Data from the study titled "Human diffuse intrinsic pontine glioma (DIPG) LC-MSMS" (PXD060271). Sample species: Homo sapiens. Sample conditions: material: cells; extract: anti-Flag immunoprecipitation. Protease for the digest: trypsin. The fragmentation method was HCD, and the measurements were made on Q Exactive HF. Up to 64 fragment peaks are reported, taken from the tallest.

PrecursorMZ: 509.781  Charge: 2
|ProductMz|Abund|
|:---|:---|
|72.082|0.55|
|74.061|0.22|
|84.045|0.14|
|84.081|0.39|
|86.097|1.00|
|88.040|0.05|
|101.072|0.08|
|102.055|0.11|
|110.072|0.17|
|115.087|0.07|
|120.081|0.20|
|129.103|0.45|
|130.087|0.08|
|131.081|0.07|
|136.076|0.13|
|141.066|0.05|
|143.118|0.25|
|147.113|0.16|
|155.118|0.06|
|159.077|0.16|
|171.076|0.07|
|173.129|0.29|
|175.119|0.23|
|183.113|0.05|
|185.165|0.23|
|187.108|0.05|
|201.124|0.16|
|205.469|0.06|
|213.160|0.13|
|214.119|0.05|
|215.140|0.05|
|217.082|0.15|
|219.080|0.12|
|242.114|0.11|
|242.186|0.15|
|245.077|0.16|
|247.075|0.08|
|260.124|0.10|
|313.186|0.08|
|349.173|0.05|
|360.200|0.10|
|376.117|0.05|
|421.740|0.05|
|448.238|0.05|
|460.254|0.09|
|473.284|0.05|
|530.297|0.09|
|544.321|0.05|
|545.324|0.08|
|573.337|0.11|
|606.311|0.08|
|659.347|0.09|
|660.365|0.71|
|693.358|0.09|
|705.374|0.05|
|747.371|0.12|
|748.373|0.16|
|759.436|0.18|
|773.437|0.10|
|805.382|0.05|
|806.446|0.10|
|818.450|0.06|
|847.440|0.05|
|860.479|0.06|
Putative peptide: TGTVSLE[Carbamidomethyl]VR - fair
Observed mass: 1017.547 Da
Marked peaks: 175.119 (y1), 460.254 (y3), 573.337 (y4), 660.365 (y5), 759.436 (y6), 860.479 (y7), 159.077 (b2), 260.124 (b3), 421.740 (y7-H2O^2), 141.066 (b2-H2O), 242.114 (b3-H2O), 74.061 (a1), 131.081 (a2), 72.082 (Imm-V), 86.097 (Imm-L/I)